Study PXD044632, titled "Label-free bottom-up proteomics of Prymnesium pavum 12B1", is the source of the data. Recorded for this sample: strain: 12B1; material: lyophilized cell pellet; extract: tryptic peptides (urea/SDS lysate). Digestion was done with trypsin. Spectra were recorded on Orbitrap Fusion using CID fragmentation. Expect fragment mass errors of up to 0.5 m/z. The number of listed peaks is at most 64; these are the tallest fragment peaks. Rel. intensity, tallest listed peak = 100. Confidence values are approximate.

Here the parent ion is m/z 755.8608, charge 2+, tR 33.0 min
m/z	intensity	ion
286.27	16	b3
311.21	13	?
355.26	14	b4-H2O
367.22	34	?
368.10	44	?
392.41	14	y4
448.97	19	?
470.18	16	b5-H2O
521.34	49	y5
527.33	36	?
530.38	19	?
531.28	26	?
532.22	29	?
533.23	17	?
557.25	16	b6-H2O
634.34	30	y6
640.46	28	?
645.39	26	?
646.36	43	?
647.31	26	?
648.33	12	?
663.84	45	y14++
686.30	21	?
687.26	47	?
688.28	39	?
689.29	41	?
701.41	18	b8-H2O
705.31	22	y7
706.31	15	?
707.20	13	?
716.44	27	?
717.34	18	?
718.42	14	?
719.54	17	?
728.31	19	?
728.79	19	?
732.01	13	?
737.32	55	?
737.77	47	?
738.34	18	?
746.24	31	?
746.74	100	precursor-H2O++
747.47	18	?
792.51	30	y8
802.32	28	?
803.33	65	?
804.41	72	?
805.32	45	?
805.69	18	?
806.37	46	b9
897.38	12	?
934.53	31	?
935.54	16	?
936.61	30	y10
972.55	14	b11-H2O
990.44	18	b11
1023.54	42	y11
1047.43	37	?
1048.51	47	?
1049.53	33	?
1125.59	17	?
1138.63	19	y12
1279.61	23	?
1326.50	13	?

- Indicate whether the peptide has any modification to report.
  Negative.

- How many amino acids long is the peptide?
  16 residues long.

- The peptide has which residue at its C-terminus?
  Lysine, symbol K.

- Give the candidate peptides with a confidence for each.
    IATSDSGSSAIESGTK, probability 99%

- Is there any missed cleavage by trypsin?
  No missed sites.

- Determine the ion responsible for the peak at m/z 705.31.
  The peak at m/z 705.31 is y7: the last 7 residues (AIESGTK), charge 1+.

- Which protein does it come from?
  Uncharacterized protein (AB1Y20_017967, A0AB34JM48), residues 189 to 204.

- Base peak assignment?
  Ion precursor-H2O++ is the peak at m/z 746.74: the whole peptide after loss of water.